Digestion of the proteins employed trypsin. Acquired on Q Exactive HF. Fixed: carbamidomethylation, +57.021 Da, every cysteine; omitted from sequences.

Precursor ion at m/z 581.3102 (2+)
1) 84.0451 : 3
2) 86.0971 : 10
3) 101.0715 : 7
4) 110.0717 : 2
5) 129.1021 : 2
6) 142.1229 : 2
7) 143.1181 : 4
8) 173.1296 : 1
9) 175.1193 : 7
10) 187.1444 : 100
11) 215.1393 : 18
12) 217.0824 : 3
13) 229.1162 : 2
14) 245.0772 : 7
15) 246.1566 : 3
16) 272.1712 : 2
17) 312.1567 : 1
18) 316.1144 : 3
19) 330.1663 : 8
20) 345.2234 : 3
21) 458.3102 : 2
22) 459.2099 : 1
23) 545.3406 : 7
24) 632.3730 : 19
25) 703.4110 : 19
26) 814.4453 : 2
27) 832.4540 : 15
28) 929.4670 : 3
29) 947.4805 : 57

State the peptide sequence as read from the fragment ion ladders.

Neutral precursor mass: 1160.606 Da, from m/z 581.3102 at charge 2+.

In the y series, reading runs from the C-terminus and begins at water plus a proton (19.018):
y1 175.1193: +156.1015 = R
y2 246.1566: +71.0373 = A
y3 345.2234: +99.0668 = V
y4 458.3102: +113.0868 = L/I
y5 545.3406: +87.0304 = S
y6 632.3730: +87.0324 = S
y7 703.4110: +71.0380 = A
y8 832.4540: +129.0430 = E
y9 947.4805: +115.0265 = D
Going from the last y ion to the whole peptide (MH+): 214.13 = a gap, perhaps L/I + T

b series from the N-terminal end, starting value H+ (1.007):
b2 215.1393: +214.1320 = a gap, perhaps L/I + T
b3 330.1663: +115.0270 = D
b4 459.2099: +129.0436 = E

Putting the steps together: <214.1320>DEASSLVAR. This is not a full sequence. Leu and Ile weigh the same, so both are written L.

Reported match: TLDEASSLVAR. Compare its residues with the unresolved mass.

214.1320: TL, 214.132 by calculation
Total: 1160.604 Da calculated, 1160.606 Da from the precursor.

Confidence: almost certain, 99%
Assigned peaks:
immonium E-H2O: 84.0451
immonium L/I: 86.0971
y1: 175.1193
a2: 187.1444
b2: 215.1393
int DE-CO: 217.0824
int DE: 245.0772
y2: 246.1566
b3-H2O: 312.1567
int DEA: 316.1144
b3: 330.1663
y3: 345.2234
y4: 458.3102
b4: 459.2099
y5: 545.3406
y6: 632.3730
y7: 703.4110
y8-H2O: 814.4453
y8: 832.4540
y9-H2O: 929.4670
y9: 947.4805